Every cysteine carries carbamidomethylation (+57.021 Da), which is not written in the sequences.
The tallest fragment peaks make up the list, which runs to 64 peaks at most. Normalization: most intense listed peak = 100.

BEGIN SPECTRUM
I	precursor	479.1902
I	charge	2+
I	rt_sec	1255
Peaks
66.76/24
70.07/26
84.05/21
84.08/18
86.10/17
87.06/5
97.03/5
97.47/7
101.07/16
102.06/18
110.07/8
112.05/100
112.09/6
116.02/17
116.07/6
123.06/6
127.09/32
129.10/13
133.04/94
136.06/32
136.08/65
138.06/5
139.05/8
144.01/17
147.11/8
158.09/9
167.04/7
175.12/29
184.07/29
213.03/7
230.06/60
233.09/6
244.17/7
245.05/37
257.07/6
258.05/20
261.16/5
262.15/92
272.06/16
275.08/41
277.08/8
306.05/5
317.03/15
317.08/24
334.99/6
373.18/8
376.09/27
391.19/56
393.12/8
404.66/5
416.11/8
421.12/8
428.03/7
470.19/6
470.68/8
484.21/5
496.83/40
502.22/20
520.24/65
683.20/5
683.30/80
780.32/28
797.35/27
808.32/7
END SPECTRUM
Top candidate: CNYEESR
Match probability: 99%
Modifications: only the fixed ones; Chemical formula: C37H56N12O16S; Theoretical neutral mass: 956.3658 Da; Error: +0.1 ppm; Matched intensity: 50%; Cleavages seen: 6 of 6; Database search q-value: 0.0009; Protein: 4-aminobutyrate aminotransferase, mitochondrial (Abat, P61922); Position in protein: 75-81
Ion assignments: 133.04 -> a1, 262.15 -> y2, 683.30 -> y5, 136.08 -> imm Y, 520.24 -> y4, 391.19 -> y3, 275.08 -> b2, 175.12 -> y1, 780.32 -> y6-NH3, 797.35 -> y6, 84.05 -> imm E-H2O, 258.05 -> b2-NH3, 502.22 -> y4-H2O, 102.06 -> imm E, 158.09 -> y1-NH3, 421.12 -> b3-NH3, 470.68 -> precursor-NH3^2, 373.18 -> y3-H2O, 470.19 -> precursor-H2O^2, 257.07 -> b2-H2O, 112.09 -> imm R-NH3, 87.06 -> imm N

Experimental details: Organism of origin: Mus musculus. Cleaved with trypsin. Instrument and fragmentation method: Q Exactive Plus, HCD.